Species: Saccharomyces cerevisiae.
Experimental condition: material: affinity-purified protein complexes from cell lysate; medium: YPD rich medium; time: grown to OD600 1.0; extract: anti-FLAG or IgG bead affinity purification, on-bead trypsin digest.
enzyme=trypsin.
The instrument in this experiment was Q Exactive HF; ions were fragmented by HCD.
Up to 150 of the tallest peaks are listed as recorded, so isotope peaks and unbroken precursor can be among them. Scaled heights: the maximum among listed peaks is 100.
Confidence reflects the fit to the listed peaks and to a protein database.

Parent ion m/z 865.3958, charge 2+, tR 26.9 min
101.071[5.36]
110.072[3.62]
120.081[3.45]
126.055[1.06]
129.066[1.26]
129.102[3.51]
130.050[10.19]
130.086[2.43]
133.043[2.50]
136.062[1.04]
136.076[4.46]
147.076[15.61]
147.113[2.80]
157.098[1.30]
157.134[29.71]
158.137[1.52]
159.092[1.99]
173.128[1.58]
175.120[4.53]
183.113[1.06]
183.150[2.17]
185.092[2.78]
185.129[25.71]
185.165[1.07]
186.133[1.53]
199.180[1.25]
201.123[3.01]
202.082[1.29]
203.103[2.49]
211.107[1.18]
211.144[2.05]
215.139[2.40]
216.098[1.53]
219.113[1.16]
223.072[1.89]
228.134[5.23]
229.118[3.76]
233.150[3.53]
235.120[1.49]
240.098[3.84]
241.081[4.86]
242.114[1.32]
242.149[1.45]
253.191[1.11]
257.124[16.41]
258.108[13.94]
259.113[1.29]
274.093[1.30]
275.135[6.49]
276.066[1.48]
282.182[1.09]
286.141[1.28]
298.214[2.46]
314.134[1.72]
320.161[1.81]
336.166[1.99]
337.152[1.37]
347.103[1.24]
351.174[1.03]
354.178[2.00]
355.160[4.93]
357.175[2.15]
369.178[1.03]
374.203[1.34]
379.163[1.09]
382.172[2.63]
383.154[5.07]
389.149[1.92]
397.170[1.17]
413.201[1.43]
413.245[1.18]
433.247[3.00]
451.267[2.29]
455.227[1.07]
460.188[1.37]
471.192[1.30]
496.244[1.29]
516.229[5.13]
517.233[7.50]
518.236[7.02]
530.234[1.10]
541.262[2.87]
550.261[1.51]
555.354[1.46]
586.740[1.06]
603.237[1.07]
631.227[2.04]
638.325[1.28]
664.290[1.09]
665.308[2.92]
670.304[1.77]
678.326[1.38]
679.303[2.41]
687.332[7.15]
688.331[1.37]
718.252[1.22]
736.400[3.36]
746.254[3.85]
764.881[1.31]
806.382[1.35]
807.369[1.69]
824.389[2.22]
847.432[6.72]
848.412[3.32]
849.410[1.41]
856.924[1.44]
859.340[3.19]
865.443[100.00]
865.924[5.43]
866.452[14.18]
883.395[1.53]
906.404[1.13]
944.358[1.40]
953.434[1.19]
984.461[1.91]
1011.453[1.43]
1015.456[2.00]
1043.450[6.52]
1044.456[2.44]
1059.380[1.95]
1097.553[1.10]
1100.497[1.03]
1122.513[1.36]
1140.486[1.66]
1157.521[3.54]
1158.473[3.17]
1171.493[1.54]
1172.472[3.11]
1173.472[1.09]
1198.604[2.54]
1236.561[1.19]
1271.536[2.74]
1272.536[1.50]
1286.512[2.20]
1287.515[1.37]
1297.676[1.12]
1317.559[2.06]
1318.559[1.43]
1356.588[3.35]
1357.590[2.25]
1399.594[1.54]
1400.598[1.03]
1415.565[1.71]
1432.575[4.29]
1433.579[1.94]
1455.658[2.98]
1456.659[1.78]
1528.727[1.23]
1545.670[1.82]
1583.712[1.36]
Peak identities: 157.13 (a2); 185.13 (b2); 257.12 (y2-H2O); 147.08 (y1); 258.11 (y2-NH3); 130.05 (y1-NH3); 687.33 (y6); 275.14 (y2); 101.07 (immonium Q); 228.13 (int. VQ); 1432.58 (y12); 229.12 (int. ID); 110.07 (immonium H); 1157.52 (y10); 120.08 (immonium F); 1356.59 (b12); 201.12 (int. ID-CO); 1455.66 (b13); 541.26 (int. PSEVQ); 185.09 (int. PS); 133.04 (immonium C(cam)); 298.21 (b3); 1357.59 (b12 isotope); 824.39 (y7); 357.18 (y3-NH3); 1317.56 (y11); 1433.58 (y12 isotope); 389.15 (int. IDC[Carbamidomethyl]); 1545.67 (y13); 1456.66 (b13 isotope); 670.30 (y6-NH3); 314.13 (int. PSE); 1415.57 (y12-NH3); 807.37 (y7-NH3); 1140.49 (y10-NH3); 186.13 (b2 isotope); 158.14 (a2 isotope); 235.12 (int. HP); 276.07 (int. DC[Carbamidomethyl]); 413.20 (int. PSEV); 1318.56 (y11 isotope); 688.33 (y6 isotope); 1583.71 (b14); 1122.51 (b10-H2O); 806.38 (y7-H2O); 374.20 (y3); 157.10 (int. PS-CO); 259.11 (y2-NH3 isotope); 129.07 (y1-H2O); 953.43 (y8); 906.40 (b8); 1100.50 (y9)
Leading candidate: AIIDC[Carbamidomethyl]GFEHPSEVQQ
Est. probability: 0.99
Other contenders: none
Modifications: carbamidomethylation on C5; Elemental formula: C74H112N20O26S; Theoretical neutral mass: 1728.7777 Da; Backbone bonds with an ion: 11 of 14; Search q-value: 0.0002; Protein match: ATP-dependent RNA helicase SUB2 (SUB2, Q07478); Protein's organism: Saccharomyces cerevisiae; Neutral mass: 1728.777 Da; Residues the ladder does not order: A1-I2, P10-E12